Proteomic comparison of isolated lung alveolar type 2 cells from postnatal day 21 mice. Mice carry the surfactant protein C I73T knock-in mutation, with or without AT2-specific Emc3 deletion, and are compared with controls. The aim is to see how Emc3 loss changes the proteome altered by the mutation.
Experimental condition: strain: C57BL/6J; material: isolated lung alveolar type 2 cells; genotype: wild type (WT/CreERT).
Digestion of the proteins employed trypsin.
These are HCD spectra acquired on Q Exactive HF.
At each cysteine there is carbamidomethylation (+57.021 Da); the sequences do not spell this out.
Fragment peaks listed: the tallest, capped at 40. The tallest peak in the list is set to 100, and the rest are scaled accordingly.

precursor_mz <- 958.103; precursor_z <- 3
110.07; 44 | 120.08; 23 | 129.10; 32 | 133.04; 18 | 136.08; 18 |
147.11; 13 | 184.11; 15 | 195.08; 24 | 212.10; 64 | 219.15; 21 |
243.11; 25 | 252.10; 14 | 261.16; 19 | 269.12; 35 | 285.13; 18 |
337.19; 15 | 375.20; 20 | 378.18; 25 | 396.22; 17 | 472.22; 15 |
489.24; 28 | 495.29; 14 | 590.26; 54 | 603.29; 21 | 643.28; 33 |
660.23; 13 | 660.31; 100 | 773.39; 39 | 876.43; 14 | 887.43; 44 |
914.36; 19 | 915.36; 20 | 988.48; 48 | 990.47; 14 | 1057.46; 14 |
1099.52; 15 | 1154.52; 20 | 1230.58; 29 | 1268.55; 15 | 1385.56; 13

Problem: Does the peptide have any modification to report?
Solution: No, nothing to report.

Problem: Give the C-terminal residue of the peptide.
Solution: Lysine (K).

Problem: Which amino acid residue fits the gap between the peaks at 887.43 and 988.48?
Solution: Observed difference: 101.05. Matching residue: threonine (T). Residue mass: 101.05.

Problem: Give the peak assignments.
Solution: y1 (147.11) | y2 (261.16) | y3 (375.20) | y4 (489.24) | y5 (603.29) | y6 (660.31) | y7 (773.39) | y8 (887.43) | y9 (988.48) | y11 (1230.58) | b2 (212.10) | b3 (269.12) | b9 (990.47) | b11 (1268.55) | y1-H2O (129.10) | y4-NH3 (472.22) | y6-NH3 (643.28) | y10-NH3 (1099.52) | b2-NH3 (195.08) | b3-NH3 (252.10) | a2 (184.11) | internal NQ (243.11) | internal PGIQ (396.22) | internal PGIQV (495.29) | immonium H (110.07) | immonium C(cam) (133.04) | immonium Y (136.08)

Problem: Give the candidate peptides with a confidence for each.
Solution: NPGIQVHEDYDCTLNQTNIGNNNNK
Certainty: near certain, 99%
Could also be: none close

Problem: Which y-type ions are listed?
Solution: y1, y2, y3, y4, y5, y6, y7, y8, y9 and y11.

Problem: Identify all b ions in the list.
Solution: b2, b3, b9 and b11.

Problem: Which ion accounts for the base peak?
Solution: It is y6 at m/z 660.31: the last 6 residues (GNNNNK), charge 1+.